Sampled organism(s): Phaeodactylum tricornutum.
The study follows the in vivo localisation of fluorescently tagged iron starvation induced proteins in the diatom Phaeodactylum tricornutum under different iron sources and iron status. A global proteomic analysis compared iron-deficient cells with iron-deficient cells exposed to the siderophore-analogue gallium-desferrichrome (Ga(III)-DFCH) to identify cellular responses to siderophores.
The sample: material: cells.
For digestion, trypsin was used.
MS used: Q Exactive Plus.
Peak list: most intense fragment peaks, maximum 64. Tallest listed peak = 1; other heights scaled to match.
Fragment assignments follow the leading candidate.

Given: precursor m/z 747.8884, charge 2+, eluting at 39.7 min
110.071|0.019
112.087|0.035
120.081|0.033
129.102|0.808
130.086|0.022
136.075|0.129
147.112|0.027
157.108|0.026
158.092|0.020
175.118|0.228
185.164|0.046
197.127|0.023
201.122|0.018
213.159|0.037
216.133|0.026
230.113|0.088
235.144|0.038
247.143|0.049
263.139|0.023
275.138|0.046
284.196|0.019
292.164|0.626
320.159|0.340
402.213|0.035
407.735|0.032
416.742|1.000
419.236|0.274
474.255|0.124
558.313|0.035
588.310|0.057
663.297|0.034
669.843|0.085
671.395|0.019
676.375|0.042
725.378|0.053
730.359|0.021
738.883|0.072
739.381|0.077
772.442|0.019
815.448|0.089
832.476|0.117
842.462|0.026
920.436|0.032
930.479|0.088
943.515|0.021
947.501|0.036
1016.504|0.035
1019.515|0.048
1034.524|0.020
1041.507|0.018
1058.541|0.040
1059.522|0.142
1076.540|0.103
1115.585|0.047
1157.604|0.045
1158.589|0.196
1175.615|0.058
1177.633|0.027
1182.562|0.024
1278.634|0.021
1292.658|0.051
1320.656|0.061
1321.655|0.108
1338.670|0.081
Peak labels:
mz,ion
112.087,imm R-NH3
120.081,imm F
129.102,a(1)
136.075,imm Y
157.108,y(1)-H2O
158.092,y(1)-NH3
175.118,y(1)
201.122,int SL
235.144,int YV-CO
263.139,int YV
292.164,a(2)
320.159,b(2)
402.213,y(3)-NH3
407.735,y(7)-H2O++
416.742,y(7)++
474.255,y(8)++
558.313,y(4)-NH3
588.310,y(10)++
663.297,b(5)
669.843,y(11)++
671.395,y(5)-NH3
738.883,precursor-H2O++
739.381,precursor-H2O++ 13C
815.448,y(7)-NH3
832.476,y(7)
920.436,b(8)
930.479,y(8)-NH3
947.501,y(8)
1076.540,b(9)
1157.604,y(10)-H2O
1158.589,y(10)-NH3
1175.615,y(10)
1292.658,a(11)
1320.656,b(11)
1321.655,y(11)-NH3
1338.670,y(11)
Matches:
1) (cam)-VYVEDGSLRPFR (80%)